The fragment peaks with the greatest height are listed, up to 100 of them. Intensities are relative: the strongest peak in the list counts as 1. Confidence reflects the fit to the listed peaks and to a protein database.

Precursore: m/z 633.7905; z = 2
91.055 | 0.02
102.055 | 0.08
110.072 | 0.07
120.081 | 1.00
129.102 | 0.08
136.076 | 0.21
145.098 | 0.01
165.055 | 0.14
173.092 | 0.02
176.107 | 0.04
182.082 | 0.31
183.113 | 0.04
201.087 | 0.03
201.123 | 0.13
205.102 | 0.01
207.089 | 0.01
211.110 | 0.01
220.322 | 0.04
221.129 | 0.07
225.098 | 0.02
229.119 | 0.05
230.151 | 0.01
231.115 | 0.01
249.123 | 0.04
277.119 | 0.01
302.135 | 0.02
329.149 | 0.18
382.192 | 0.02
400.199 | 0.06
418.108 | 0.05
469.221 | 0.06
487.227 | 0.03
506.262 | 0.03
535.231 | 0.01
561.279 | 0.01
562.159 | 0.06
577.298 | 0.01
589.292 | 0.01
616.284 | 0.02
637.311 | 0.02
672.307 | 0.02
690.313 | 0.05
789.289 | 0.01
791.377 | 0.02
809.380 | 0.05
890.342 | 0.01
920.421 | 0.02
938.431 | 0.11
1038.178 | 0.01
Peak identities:
y1 +Y	182.082
y2 +F	329.149
b2 +FT	249.123
b4 +KE	506.262
b5 +M	637.311
b7 +TA	809.380
b8 +E	938.431
b2-H2O	231.115
b7-H2O	791.377
b8-H2O	920.421
a2	221.129
internal TA-CO	145.098
internal TA	173.092
internal AE	201.087
internal TK	230.151
internal EF	277.119
internal TAE	302.135
immonium E	102.055
immonium F	120.081
immonium Y	136.076
Best candidate: FTKEMTAEFY (confidence 99%)
Modified residues: none; Explained intensity: 67%; Protein match: Transformation/transcription domain-associated protein (TRRAP, Q9Y4A5); Position in protein: 3113-3122; Organism: Homo sapiens; Stretches of unproven order: F1-T2, K3-E4, T6-A7

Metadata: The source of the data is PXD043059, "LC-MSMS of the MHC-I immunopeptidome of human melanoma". The sample was taken from Homo sapiens. Experimental condition: extract: MHC class I immunoprecipitated peptides. The workflow contained no protease digestion step. Acquisition was done on orbitrap.